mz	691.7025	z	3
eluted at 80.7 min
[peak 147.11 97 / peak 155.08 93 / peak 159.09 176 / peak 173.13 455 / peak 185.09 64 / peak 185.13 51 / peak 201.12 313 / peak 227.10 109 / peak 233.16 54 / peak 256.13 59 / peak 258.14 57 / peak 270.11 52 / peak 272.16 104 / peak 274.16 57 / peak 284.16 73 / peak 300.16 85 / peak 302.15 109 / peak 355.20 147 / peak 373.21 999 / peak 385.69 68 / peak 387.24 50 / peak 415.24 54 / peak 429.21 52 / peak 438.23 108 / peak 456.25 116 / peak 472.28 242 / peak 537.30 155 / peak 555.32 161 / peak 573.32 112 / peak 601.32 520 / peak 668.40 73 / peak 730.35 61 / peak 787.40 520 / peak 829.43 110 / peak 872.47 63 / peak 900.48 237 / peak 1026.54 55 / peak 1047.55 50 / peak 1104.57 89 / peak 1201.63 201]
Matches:
1) SLATTVLADPGFLWEVPEK | very strong, 99%
Formula: C97H149N21O29 | Calculated monoisotopic mass: 2072.0830 Da | Precursor mass error: +1.3 ppm | Explained intensity: 88% | Bonds covered: 12 of 18 | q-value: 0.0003 | Protein match: Fatty acid synthase (PSYICH_LOCUS15116, A0A9P0DBQ1) | Taxon: Psylliodes chrysocephalus
Fragment assignments:
373.21 → b4
601.32 → y5
787.40 → y6
173.13 → a2
201.12 → b2
472.28 → y4
900.48 → y7
1201.63 → y10
159.09 → immonium W
555.32 → b6-18
355.20 → b4-18
456.25 → b5-18
573.32 → b6
227.10 → int. PE
302.15 → int. PGF
272.16 → b3
147.11 → y1
155.08 → int. PG
1104.57 → y9
300.16 → int. LAD
668.40 → b7-18
385.69 → y6-17^2+
872.47 → b9
730.35 → int. PGFLWE
258.14 → y2-18
1026.54 → b11
415.24 → int. PGFL
270.11 → int. DPG
429.21 → int. LWE
185.13 → int. LA
1047.55 → y8

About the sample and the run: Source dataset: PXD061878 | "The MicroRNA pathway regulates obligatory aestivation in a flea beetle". Sample species: Psylliodes chrysocephalus. Recorded for this sample: material: whole body, adult females (pool of 4). Digest: trypsin. Instrument: Q Exactive; fragmentation: HCD.